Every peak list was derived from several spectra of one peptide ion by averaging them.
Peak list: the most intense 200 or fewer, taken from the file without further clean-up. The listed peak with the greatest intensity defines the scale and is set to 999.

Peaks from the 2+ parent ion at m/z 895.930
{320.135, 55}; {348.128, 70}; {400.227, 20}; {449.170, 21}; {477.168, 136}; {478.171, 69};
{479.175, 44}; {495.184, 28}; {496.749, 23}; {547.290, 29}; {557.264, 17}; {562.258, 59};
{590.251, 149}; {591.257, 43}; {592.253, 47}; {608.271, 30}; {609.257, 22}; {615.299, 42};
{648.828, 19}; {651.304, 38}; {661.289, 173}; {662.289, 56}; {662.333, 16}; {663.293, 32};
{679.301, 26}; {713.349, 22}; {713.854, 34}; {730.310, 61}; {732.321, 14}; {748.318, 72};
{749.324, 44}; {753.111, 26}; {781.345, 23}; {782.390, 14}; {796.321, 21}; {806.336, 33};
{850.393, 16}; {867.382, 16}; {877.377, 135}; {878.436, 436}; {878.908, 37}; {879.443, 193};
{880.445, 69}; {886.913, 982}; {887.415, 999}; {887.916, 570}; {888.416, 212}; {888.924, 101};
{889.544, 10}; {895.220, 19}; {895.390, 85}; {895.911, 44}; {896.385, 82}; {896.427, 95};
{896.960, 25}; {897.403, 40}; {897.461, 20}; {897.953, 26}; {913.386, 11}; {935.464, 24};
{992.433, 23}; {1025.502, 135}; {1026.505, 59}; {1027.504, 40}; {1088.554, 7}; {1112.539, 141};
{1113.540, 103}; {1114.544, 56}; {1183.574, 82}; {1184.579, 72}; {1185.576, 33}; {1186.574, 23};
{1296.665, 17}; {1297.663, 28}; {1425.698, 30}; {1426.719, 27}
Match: W(ox)YEIASFPSFFQPR - confident, 99%
Formula: C88H115N19O22 | Theoretical neutral mass: 1789.8464 Da | Bonds covered: 8 of 13 | Residues the ladder does not order: W1-Y2, P8-F10, Q12-R14
Marked peaks:
- 348.128: b2-H2O
- 400.227: y3
- 477.168: b3-H2O
- 478.171: b3-H2O 13C
- 479.175: b3-H2O 13C2
- 495.184: b3
- 547.290: y4
- 590.251: b4-H2O
- 591.257: b4-H2O 13C
- 608.271: b4
- 648.828: y11++
- 651.304: a5
- 661.289: b5-H2O
- 662.289: b5-H2O 13C
- 663.293: b5-H2O 13C2
- 679.301: b5
- 713.349: y12++
- 713.854: y12++ 13C
- 748.318: b6-H2O
- 749.324: b6-H2O 13C
- 878.436: y7
- 879.443: y7 13C
- 880.445: y7 13C2
- 886.913: prec-H2O++
- 887.415: prec-H2O++ 13C
- 887.916: prec-H2O++ 13C2
- 888.416: prec-H2O++ 13C3
- 895.911: prec++
- 896.427: prec++ 13C
- 913.386: b7
- 992.433: b8-H2O
- 1025.502: y8
- 1026.505: y8 13C
- 1027.504: y8 13C2
- 1112.539: y9
- 1113.540: y9 13C
- 1114.544: y9 13C2
- 1183.574: y10
- 1184.579: y10 13C
- 1185.576: y10 13C2
- 1186.574: y10 13C3
- 1296.665: y11
- 1425.698: y12
- 1426.719: y12 13C

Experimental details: The sample analysed here came from Zea mays. Dissociation method: CID.